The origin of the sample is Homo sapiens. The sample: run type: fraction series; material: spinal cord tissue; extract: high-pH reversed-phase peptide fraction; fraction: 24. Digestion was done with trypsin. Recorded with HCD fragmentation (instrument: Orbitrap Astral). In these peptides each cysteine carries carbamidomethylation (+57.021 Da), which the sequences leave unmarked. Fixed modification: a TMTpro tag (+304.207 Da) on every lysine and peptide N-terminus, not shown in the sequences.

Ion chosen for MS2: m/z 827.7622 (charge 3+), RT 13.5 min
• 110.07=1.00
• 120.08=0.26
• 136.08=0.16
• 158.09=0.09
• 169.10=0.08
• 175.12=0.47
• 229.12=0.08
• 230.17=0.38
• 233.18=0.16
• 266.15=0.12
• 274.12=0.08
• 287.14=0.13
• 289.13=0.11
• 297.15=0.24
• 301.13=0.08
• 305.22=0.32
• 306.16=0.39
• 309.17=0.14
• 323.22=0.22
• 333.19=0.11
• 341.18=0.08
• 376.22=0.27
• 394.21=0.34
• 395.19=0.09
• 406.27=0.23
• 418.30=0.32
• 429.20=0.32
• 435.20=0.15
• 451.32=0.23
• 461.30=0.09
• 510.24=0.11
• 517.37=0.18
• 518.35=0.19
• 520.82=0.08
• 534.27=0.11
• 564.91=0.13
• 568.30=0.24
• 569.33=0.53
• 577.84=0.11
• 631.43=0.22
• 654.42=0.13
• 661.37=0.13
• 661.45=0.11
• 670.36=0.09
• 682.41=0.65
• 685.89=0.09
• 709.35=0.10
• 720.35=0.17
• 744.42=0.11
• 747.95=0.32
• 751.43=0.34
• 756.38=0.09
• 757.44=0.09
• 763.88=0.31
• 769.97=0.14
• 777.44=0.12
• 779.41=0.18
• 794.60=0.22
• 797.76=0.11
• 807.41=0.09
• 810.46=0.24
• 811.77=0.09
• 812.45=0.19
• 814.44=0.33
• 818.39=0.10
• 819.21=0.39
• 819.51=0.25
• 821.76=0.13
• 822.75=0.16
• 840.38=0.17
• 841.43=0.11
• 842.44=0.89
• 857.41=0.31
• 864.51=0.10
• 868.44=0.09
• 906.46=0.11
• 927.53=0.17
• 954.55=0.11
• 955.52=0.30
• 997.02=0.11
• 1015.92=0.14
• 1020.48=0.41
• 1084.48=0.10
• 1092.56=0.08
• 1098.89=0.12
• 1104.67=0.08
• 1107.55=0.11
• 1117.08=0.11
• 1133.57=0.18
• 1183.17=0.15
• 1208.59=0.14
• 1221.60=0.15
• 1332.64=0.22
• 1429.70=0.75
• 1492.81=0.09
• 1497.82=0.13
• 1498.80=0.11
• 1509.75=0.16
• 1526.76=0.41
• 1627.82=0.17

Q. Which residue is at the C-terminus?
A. Arginine, symbol R.

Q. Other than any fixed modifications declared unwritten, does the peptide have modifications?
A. Negative.

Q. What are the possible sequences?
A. TYICLPPAQLYHWVEMR, probability 99%

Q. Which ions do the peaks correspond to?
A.
110.07	immonium H
136.08	immonium Y
158.09	y1-NH3+
169.10	int PA
175.12	y1+
229.12	int VE
266.15	int PPA
274.12	int IC
289.13	y2-NH3+
297.15	int PAQ
301.13	int YH
305.22	intact tag
306.16	y2+
394.21	int PPAQ
406.27	b1+
429.20	y6++
435.20	y3+
534.27	y4+
569.33	b2+
654.42	a3+
670.36	int PPAQLY
682.41	b3+
720.35	y5+
763.88	y12++
814.44	a4+
821.76	precursor-H2O+++
840.38	y6-NH3+
842.44	b4+
857.41	y6+
927.53	a5+
955.52	b5+
1020.48	y7+
1133.57	y8+
1332.64	y10+
1429.70	y11+
1509.75	y12-NH3+
1526.76	y12+

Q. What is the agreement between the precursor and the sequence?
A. The error is -0.9 ppm relative to the theoretical m/z of 827.7629.

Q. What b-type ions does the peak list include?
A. b1, b2, b3, b4 and b5.

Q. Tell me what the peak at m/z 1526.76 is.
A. The ion y12+ gives the peak at m/z 1526.76; it corresponds to the last 12 residues (PPAQLYHWVEMR), charge 1+.

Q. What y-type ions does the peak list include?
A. y1, y2, y3, y4, y5, y6, y7, y8, y10, y11 and y12.